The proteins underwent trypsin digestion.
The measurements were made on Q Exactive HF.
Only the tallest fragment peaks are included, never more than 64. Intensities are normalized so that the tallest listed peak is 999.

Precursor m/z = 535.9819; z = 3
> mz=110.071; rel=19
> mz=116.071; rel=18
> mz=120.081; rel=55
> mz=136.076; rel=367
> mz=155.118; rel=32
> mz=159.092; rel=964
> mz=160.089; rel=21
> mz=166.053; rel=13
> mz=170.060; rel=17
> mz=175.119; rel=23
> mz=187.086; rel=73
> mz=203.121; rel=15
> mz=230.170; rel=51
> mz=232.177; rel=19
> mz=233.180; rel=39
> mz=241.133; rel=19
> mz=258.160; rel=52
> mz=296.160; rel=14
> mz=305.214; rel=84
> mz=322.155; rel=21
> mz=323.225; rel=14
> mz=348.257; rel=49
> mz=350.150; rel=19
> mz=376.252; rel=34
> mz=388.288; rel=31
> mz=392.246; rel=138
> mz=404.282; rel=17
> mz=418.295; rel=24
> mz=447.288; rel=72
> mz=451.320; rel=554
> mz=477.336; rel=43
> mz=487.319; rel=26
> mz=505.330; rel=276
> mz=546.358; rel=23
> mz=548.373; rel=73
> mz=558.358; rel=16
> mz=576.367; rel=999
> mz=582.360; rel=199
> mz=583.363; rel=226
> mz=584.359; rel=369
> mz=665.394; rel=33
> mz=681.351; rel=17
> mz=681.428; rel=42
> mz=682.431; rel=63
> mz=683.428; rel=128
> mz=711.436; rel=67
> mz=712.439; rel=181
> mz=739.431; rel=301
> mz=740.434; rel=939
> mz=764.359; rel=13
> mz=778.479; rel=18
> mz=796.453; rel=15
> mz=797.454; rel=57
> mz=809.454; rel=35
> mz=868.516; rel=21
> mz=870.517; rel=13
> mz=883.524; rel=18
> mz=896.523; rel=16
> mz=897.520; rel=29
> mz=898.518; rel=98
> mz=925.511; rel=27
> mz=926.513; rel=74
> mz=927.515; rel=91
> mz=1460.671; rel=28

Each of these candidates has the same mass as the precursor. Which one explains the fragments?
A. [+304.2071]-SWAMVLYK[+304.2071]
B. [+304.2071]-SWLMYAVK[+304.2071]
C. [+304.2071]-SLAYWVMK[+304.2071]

It's C: [+304.2071]-SLAYWVMK[+304.2071]. Ion matches (b and y): 2 for A, 2 for B and 8 for C.

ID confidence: secure, 99%
Fragment ions: b3 576.367, imm W 159.092, y1 451.320, imm Y 136.076, b4 739.431, b2 505.330, y2 582.360, b1 392.246, intact tag 305.214, a3 548.373, a4 711.436, a2 477.336, y3 681.428, a5 897.520, b5 925.511, b2-H2O 487.319, internal-YW-CO 322.155, internal-YW 350.150, b3-H2O 558.358